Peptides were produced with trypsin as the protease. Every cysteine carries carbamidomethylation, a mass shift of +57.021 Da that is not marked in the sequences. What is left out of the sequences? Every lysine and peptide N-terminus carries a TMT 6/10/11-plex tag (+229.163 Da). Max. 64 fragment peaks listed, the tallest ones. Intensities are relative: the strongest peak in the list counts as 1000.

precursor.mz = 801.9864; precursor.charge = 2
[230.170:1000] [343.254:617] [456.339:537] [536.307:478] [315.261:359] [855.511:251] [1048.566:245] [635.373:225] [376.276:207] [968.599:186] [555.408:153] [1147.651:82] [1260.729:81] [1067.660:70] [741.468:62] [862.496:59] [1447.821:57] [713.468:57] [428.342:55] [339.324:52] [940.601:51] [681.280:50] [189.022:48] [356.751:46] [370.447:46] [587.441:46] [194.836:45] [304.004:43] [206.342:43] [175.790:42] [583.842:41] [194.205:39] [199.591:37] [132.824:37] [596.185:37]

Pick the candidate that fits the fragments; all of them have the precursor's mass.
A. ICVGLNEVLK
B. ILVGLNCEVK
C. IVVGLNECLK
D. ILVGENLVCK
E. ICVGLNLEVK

Option D: ILVGENLVCK. The number of matched b and y ions is 3 for A, 7 for B, 3 for C, 14 for D and 3 for E.

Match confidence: confident, 99%
Peak identities: 230.170 [tag ion] | 315.261 [a1] | 343.254 [b1] | 376.276 [y1] | 428.342 [a2] | 456.339 [b2] | 536.307 [y2] | 555.408 [b3] | 635.373 [y3] | 741.468 [b5] | 855.511 [b6] | 862.496 [y5] | 940.601 [a7] | 968.599 [b7] | 1048.566 [y7] | 1067.660 [b8] | 1147.651 [y8] | 1260.729 [y9]